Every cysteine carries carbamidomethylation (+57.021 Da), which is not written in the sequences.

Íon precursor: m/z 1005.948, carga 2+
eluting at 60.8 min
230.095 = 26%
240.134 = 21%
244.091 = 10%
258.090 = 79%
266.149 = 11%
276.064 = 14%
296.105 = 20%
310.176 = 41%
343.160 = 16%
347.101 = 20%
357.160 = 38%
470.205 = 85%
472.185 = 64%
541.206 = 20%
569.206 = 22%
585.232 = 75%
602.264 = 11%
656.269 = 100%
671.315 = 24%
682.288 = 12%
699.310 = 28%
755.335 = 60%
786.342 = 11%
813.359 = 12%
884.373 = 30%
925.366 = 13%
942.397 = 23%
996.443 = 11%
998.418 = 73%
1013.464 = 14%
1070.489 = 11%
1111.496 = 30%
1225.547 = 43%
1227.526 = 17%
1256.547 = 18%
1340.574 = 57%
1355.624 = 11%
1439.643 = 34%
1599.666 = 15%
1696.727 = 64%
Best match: GEKPCVDNLNEVADCYK
Match confidence: very strong, 99%
PTMs: only the fixed ones
Backbone bonds with an ion: 13 of 16
Measured neutral mass: 2009.881 Da
Order not fixed by the main ion series: G1-K3, Y16-K17
Peak annotations:
230.095 = 26% PC-CO internal
240.134 = 21% ?
244.091 = 10% NE internal
258.090 = 79% PC internal
266.149 = 11% ?
276.064 = 14% DC internal
296.105 = 20% ?
310.176 = 41% y2
343.160 = 16% DNL internal
347.101 = 20% ADC internal
357.160 = 38% PCV internal
470.205 = 85% y3
472.185 = 64% PCVD internal
541.206 = 20% ?
569.206 = 22% ?
585.232 = 75% y4
602.264 = 11% ?
656.269 = 100% y5
671.315 = 24% b6
682.288 = 12% ?
699.310 = 28% PCVDNL internal
755.335 = 60% y6
786.342 = 11% b7
813.359 = 12% ?
884.373 = 30% y7
925.366 = 13% ?
942.397 = 23% ?
996.443 = 11% b9-NH3
998.418 = 73% y8
1013.464 = 14% b9
1070.489 = 11% ?
1111.496 = 30% y9
1225.547 = 43% y10
1227.526 = 17% ?
1256.547 = 18% b11
1340.574 = 57% y11
1355.624 = 11% b12
1439.643 = 34% y12
1599.666 = 15% y13
1696.727 = 64% y14

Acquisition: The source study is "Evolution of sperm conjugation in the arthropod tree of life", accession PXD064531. The sample: organism: Cuerna striata; material: spermatostyles (pooled from several males); extract: SDS-PAGE gel slice, in-gel tryptic digest; fraction: gel slice 4. Digest: trypsin. What were the spectra measured on? Orbitrap Fusion Lumos.